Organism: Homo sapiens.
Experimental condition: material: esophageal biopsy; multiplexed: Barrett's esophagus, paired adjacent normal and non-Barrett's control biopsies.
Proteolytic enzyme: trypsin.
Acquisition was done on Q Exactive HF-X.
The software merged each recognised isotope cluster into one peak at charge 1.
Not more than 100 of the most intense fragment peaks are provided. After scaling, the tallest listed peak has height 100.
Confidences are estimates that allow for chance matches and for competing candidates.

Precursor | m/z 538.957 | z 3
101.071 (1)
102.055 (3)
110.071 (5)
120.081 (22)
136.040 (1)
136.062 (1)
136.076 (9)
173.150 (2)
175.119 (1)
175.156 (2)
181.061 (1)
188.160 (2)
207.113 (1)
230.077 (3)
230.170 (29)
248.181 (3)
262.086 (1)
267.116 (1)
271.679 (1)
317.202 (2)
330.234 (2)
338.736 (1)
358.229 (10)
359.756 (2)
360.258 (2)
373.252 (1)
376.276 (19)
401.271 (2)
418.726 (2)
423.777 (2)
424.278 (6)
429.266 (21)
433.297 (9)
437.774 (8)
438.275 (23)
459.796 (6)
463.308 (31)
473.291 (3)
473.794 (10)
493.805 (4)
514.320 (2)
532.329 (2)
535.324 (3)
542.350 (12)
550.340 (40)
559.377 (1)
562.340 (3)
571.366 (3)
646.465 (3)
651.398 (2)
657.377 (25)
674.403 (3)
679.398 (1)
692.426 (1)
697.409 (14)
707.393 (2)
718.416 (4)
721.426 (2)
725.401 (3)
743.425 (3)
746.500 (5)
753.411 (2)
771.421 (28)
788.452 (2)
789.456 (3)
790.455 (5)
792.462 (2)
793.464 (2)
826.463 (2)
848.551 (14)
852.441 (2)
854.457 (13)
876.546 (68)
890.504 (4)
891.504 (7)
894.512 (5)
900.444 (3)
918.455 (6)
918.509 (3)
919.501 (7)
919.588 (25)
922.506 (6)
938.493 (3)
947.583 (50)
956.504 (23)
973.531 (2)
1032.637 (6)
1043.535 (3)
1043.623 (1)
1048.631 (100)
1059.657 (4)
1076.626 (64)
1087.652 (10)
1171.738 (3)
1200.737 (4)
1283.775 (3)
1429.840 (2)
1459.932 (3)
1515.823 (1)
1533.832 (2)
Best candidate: [TMT6plex]-QALDNM[Oxidation]FSSK[TMT6plex] [99%]
Mods: a TMT 6/10/11-plex tag on the N-terminus, oxidation on M6 and a TMT 6/10/11-plex tag on K10
Monoisotopic mass: 1613.8489 Da
Share of listed intensity explained: 32%
Backbone bonds with an ion: 9 of 9
Protein: Gastrokine-2 (GKN2, Q86XP6)
Protein's organism: Homo sapiens
Observed mass: 1613.849 Da
Order not fixed by the main ion series: none
Marked peaks: immonium Q at 101.071; immonium F at 120.081; cleaved tag at 230.170; a1+ at 330.234; b1+ at 358.229; y1+ at 376.276; a2+ at 401.271; b2+ at 429.266; y2+ at 463.308; y3-H2O+ at 532.329; b3+ at 542.350; y3+ at 550.340; b4+ at 657.377; y4-H2O+ at 679.398; y4+ at 697.409; a5+ at 743.425; b5-H2O+ at 753.411; b5+ at 771.421; b6-CH4SO+ at 854.457; b6-H2O+ at 900.444; b6+ at 918.455